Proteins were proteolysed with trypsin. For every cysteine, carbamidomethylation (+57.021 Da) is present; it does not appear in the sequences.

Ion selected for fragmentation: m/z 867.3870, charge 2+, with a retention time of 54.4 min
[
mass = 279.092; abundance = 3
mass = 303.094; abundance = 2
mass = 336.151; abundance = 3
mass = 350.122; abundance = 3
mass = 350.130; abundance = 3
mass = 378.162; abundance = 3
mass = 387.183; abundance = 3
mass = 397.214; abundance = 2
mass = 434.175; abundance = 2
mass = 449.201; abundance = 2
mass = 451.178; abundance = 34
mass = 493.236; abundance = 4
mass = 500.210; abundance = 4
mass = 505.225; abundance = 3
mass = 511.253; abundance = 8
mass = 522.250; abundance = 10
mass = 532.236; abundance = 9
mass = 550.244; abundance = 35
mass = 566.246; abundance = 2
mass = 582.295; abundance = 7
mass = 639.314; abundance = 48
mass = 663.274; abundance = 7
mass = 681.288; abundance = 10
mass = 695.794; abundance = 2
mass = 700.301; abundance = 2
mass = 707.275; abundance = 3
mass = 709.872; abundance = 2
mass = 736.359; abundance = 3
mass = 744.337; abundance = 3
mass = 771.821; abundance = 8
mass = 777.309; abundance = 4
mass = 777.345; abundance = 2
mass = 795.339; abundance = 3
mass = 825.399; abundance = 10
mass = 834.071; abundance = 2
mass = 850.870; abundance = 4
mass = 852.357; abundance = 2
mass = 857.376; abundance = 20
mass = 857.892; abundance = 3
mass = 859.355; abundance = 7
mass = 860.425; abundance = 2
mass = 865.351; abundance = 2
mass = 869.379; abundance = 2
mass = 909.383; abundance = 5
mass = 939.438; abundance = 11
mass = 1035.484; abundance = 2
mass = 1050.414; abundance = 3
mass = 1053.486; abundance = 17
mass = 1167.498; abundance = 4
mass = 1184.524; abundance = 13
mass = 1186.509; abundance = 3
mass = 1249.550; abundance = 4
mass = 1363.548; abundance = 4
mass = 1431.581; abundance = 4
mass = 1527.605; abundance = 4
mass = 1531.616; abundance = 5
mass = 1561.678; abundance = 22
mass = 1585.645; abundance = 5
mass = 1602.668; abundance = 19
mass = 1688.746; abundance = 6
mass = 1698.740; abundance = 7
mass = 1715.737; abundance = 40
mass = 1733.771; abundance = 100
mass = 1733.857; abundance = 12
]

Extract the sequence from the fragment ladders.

The precursor sits at m/z 867.3870 with charge 2+, so the neutral mass is 1732.759 Da.

Series: y; read from: C-terminus; start: water plus a proton (19.018):
y? 397.214: +378.196 = an unread stretch
y? 511.253: +114.039 = N
y? 582.295: +71.042 = A
y? 639.314: +57.019 = G
y? 825.399: +186.085 = W
y? 939.438: +114.039 = N
y? 1053.486: +114.048 = N
y? 1184.524: +131.038 = M
y? 1561.678: +377.154 = an unread stretch
Delta mass, final y ion to intact peptide (MH+): 172.09 = maybe A + T; order not shown

The b ions, taken from the N-terminus, build up from a proton (1.007):
b? 336.151: +335.144 = an unread stretch
b? 451.178: +115.027 = D
b? 550.244: +99.066 = V
b? 681.288: +131.044 = M
b? 795.339: +114.051 = N
b? 909.383: +114.044 = N
b? 1602.668: +693.285 = an unread stretch
Gap between the last b ion and the whole peptide (MH+, less water): 113.09 = L/I

b 336.151 plus y 1561.678 differs from the neutral mass plus two protons by 163.06 = Y
b 1602.668 plus y 397.214 differs from the neutral mass plus two protons by 265.11 = maybe H + Q; order not shown

Putting the steps together: [172.09]YDVMNNWGAN[265.11]L. This is not a full sequence. L = Leu or Ile.

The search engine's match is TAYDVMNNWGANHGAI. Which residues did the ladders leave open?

Gap 172.09 -> TA (172.085)
Gap 265.11 -> HGA (265.117)
Peptide mass: 1732.763 Da (calculated).

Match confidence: confident
Fragment assignments: 1733.77 is parent, 639.31 is y7, 550.24 is b5, 451.18 is b4, 1561.68 is y14, 1602.67 is b15, 1053.49 is y10, 1184.52 is y11, 939.44 is y9, 825.40 is y8, 522.25 is a5, 681.29 is b6, 532.24 is b5-H2O, 511.25 is y5, 663.27 is b6-H2O, 582.30 is y6, 909.38 is b8, 1531.62 is b14, 1585.65 is b15-NH3, 1167.50 is y11-NH3, 777.31 is b7-H2O, 795.34 is b7, 336.15 is b3, 378.16 is YDV internal, 350.13 is AYD internal, 397.21 is y4, 449.20 is AYDV internal